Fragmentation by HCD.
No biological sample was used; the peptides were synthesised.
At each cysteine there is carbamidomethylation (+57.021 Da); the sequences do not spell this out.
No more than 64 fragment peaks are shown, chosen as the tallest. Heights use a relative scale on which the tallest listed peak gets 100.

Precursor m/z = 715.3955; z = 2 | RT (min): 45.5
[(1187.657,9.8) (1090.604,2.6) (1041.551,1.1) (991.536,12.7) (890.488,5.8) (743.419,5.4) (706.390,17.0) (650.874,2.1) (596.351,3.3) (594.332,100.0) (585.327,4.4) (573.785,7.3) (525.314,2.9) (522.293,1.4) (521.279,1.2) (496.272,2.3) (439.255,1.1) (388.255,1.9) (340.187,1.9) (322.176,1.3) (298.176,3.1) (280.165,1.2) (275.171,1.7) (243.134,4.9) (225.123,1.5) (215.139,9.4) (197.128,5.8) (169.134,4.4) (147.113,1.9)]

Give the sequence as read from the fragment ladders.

A neutral mass of 1428.776 Da follows from the precursor at m/z 715.3955 with charge 2+.

The y series goes from the C-terminus, and its starting value is water plus a proton (19.018):
y1 147.113: +128.095 = K
y2 275.171: +128.058 = Q
y3 388.255: +113.084 = L/I
y4 525.314: +137.059 = H
y5 596.351: +71.037 = A
y6 743.419: +147.068 = F
y7 890.488: +147.069 = F
y8 991.536: +101.048 = T
y9 1090.604: +99.068 = V
y10 1187.657: +97.053 = P
End of the y ladder to MH+: 242.13 = a gap, perhaps E + L/I, or K + N

Reading the b ions from the N-terminus, with a proton (1.007) as the start:
b2 243.134: +242.127 = a gap, perhaps E + L/I, or K + N
b3 340.187: +97.053 = P
b4 439.255: +99.068 = V

Reading, N- to C-terminus: [242.127]PVTFFAHLQK (unresolved stretches are given as masses). Any L could be I.

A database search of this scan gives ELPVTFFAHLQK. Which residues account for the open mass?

The gap of 242.127 is EL, calculated 242.127.
Whole peptide: calculated 1428.777 Da, measured 1428.776.

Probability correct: 0.99
Interpreted peaks: 147.113 y1+, 169.134 internal PV-CO, 197.128 internal PV, 215.139 a2+, 225.123 b2-H2O+, 243.134 b2+, 275.171 y2+, 280.165 internal PVT-H2O, 298.176 internal PVT, 322.176 b3-H2O+, 340.187 b3+, 388.255 y3+, 439.255 b4+, 496.272 y8++, 522.293 b5-H2O+, 525.314 y4+, 585.327 y10-H2O++, 594.332 y10++, 596.351 y5+, 650.874 y11++, 706.390 p-H2O++, 743.419 y6+, 890.488 y7+, 991.536 y8+, 1090.604 y9+, 1187.657 y10+